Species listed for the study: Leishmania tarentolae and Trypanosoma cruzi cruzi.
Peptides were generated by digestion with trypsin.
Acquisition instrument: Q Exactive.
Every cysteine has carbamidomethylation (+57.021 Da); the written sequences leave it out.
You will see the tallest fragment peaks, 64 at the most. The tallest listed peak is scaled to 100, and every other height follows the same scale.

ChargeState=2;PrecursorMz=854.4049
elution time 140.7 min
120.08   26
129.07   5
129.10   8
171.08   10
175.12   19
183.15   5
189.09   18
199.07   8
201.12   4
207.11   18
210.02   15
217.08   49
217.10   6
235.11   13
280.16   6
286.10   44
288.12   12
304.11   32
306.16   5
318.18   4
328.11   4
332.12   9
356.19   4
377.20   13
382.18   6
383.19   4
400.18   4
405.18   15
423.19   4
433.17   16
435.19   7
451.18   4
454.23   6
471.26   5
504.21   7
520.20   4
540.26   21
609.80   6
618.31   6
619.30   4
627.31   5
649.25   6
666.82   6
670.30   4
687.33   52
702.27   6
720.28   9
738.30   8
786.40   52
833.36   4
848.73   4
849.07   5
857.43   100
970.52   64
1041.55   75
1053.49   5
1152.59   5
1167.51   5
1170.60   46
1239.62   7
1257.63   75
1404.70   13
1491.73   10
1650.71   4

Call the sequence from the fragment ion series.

The precursor's neutral mass is 1706.795 Da, given m/z 854.4049 and charge 2+.

y ladder, read from the C-terminal end, beginning with water plus a proton (19.018):
y1 175.12: +156.10 = R
y2 306.16: +131.04 = M
y3 377.20: +71.04 = A
y4 540.26: +163.06 = Y
y5 687.33: +147.07 = F
y6 786.40: +99.07 = V
y7 857.43: +71.03 = A
y8 970.52: +113.09 = L/I
y9 1041.55: +71.03 = A
y10 1170.60: +129.05 = E
y11 1257.63: +87.03 = S
y12 1404.70: +147.07 = F
y13 1491.73: +87.03 = S
Intact peptide (MH+) less the final y ion: 216.07 = a gap that could be D + T, or E + S

b series, read from the N-terminus, starting from a proton (1.007):
b2 217.08: +216.07 = a gap that could be D + T, or E + S
b3 304.11: +87.03 = S
b4 451.18: +147.07 = F
b ion 738.30: +287.12 = a gap that could be T + W

The steps fix [216.07]SFSEALAVFYAMR, where a mass stands for residues that they leave open. Leu and Ile weigh the same, so both are written L.

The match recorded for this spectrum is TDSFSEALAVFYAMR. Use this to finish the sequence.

The gap of 216.07 is TD, calculated 216.075.
Peptide mass: 1706.797 Da (calculated).

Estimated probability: 99%
Peak identities: 857.43 = y7; 1041.55 = y9; 1257.63 = y11; 970.52 = y8; 687.33 = y5; 786.40 = y6; 217.08 = b2; 1170.60 = y10; 286.10 = b3-H2O; 304.11 = b3; 120.08 = imm. F; 540.26 = y4; 175.12 = y1; 207.11 = int SF-CO; 189.09 = a2; 433.17 = b4-H2O; 235.11 = int SF; 377.20 = y3; 1404.70 = y12; 288.12 = int SEA; 1491.73 = y13; 720.28 = b7-H2O; 738.30 = b7; 199.07 = b2-H2O; 1239.62 = y11-H2O; 435.19 = int FSEA; 382.18 = int FYA; 217.10 = int SF-H2O; 649.25 = b6-H2O; 1152.59 = y10-H2O; 306.16 = y2; 423.19 = a4; 451.18 = b4; 670.30 = y5-NH3; 833.36 = b8-H2O; 520.20 = b5-H2O; 318.18 = int AVF